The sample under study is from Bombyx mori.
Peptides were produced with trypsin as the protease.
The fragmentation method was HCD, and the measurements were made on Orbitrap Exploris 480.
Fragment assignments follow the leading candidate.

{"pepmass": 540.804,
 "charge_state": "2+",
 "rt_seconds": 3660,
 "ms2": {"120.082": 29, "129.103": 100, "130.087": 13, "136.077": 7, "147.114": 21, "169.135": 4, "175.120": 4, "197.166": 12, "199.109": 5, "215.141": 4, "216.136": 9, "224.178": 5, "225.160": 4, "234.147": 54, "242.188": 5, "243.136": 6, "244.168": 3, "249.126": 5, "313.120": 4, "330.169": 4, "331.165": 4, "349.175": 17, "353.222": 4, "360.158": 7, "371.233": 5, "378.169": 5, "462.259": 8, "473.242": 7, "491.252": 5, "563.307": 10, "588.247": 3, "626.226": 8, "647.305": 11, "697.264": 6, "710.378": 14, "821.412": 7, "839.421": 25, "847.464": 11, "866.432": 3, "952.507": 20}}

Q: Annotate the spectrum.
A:
147.114: y1 +K
234.147: y2 +S
349.175: y3 +N[Deamidated]
462.259: y4 +I
563.307: y5 +T
710.378: y6 +F
839.421: y7 +E
952.507: y8 +L
242.188: b2 +KL
371.233: b3 +E
847.464: b7
129.103: y1-H2O
130.087: y1-NH3
216.136: y2-H2O
331.165: y3-H2O
821.412: y7-H2O
224.178: b2-H2O
225.160: b2-NH3
353.222: b3-H2O
215.141: int. TI
243.136: int. LE
249.126: int. FT
330.169: int. TIN[Deamidated]
360.158: int. EFT-H2O
378.169: int. EFT
491.252: int. LEFT
120.082: imm. F

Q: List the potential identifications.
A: KLEFTIN[Deamidated]SK - confident, 99%

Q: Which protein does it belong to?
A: Apolipophorins (A0A8R2AHC4), residues 1838 to 1846; it is shared, with other genes numbering 2.

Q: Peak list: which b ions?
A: b2, b3 and b7.